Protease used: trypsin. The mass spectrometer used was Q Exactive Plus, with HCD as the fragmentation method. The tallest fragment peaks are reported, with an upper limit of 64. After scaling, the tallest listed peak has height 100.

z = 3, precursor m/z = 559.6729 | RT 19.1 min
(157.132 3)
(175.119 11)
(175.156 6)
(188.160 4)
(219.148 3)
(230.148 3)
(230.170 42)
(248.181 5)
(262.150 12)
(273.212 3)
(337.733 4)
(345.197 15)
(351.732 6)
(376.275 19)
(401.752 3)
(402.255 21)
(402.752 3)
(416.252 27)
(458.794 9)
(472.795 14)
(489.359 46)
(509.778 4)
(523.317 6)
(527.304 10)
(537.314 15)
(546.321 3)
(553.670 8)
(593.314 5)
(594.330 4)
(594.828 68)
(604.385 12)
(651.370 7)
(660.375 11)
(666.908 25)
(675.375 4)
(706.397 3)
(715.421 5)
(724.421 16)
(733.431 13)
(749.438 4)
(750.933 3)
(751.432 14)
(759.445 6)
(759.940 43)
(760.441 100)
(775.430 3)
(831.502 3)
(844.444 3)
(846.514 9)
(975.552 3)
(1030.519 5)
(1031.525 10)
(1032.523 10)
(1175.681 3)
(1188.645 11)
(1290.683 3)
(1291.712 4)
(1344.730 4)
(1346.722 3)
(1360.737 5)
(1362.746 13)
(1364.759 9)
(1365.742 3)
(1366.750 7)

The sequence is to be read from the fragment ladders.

The precursor appears at m/z 559.6729 with charge 3+; its neutral mass is 1675.997 Da.

y ladder, starting at 19.018 for water plus a proton, read from the C-terminus:
y1 376.275: +357.257 = K(+229.16)
y2 489.359: +113.084 = L/I
y3 604.385: +115.026 = D
y4 733.431: +129.046 = E
y5 846.514: +113.083 = L/I
y6 975.552: +129.038 = E
Last y -> MH+ (whole peptide): 701.45 = possibly D + K(+229.16), after taking off the terminal +229.16 (order not shown)

With a proton (1.007) as the starting point, the b ladder from the N-terminus reads:
b1 345.197: +344.190 = D with the terminal +229.16
b3 831.502: +486.305 = possibly E + K(+229.16) (order not shown)
b ion 1188.645: +357.143 = residues not identified by this step
The gap from the last b ion to the whole peptide (MH+, less water) is 470.35, which corresponds to possibly K(+229.16) + L/I (order not shown)

Given the precursor mass, the b ion at 345.197 and the y ion at 975.552 break bonds that are 357.26 apart: K(+229.16)

Matched peptide: [TMT6plex]-DK[TMT6plex]ELEDLK[TMT6plex]. Calculated mass: 1675.996 Da. Caveat: nothing in these steps tells L from I.

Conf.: secure
Matched peaks: {"230.170": "tag ion", "345.197": "b1+", "351.732": "b2++", "376.275": "y1+", "416.252": "b3++", "472.795": "b4++", "489.359": "y2+", "537.314": "b5++", "553.670": "p-H2O+++", "594.828": "b6++", "604.385": "y3+", "651.370": "b7++", "666.908": "y7++", "715.421": "y4-H2O+", "733.431": "y4+", "831.502": "b3+", "846.514": "y5+", "975.552": "y6+", "1188.645": "b6+"}